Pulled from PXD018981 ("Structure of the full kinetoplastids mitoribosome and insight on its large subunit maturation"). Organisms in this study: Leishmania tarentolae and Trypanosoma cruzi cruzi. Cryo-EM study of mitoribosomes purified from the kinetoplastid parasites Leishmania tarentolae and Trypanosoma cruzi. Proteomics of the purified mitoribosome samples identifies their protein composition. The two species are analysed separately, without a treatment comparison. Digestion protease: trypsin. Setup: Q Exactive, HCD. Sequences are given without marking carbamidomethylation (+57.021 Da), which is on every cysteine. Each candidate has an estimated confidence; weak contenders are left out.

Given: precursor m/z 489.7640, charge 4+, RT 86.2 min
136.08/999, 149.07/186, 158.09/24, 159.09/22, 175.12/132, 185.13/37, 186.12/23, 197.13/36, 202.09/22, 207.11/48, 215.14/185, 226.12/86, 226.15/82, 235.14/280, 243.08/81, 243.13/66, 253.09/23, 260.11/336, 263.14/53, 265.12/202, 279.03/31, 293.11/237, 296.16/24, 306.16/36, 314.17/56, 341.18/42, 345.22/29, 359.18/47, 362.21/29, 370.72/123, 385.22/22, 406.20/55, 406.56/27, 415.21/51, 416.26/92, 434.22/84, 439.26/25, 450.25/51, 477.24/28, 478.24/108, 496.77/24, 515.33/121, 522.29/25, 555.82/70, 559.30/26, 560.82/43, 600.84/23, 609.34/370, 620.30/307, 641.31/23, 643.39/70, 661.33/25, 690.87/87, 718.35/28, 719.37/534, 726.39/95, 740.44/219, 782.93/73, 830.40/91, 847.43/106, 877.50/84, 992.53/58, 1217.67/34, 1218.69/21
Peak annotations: y1 = 175.12 | y3 = 345.22 | y4 = 416.26 | y5 = 515.33 | y6 = 643.39 | y7 = 740.44 | y7^2 = 370.72 | y8 = 877.50 | y8^2 = 439.26 | y9 = 992.53 | y9^2 = 496.77 | y10^2 = 560.82 | y11 = 1217.67 | y11^2 = 609.34 | y11^3 = 406.56 | y12^2 = 690.87 | y13^2 = 726.39 | y14^2 = 782.93 | y14^3 = 522.29 | b2 = 263.14 | y1-NH3 = 158.09 | y7-NH3^2 = 362.21 | a2 = 235.14 | int LA = 185.13 | int EL-CO = 215.14 | int PQ = 226.12 | int PK = 226.15 | int EL = 243.13 | int DH = 253.09 | int YE-CO = 265.12 | int YE = 293.11 | int ELA-H2O = 296.16 | int ELA = 314.17 | int PKD = 341.18 | int YEL = 406.20 | int YELA = 477.24 | int PKDH = 478.24 | Y immonium = 136.08
Shortlist: {"VYELAYPKDHPQVAGIR": "99%"}
Modifications: none; Calculated mass: 1955.0265 Da; Share of listed intensity explained: 65%; Protein match: Uncharacterized protein (LtaPh_3026500, A0A640KMQ3); Taxon: Leishmania tarentolae; Residues the ladder does not order: V1-Y2, G15-I16
Likely co-fragmented peptide: MQVWQMR, charge 2, m/z 489.74; its peaks: b2 = 260.11 | y2 = 306.16 | b3 = 359.18 | y3 = 434.22 | y4 = 620.30 | y5 = 719.37 | y6 = 847.43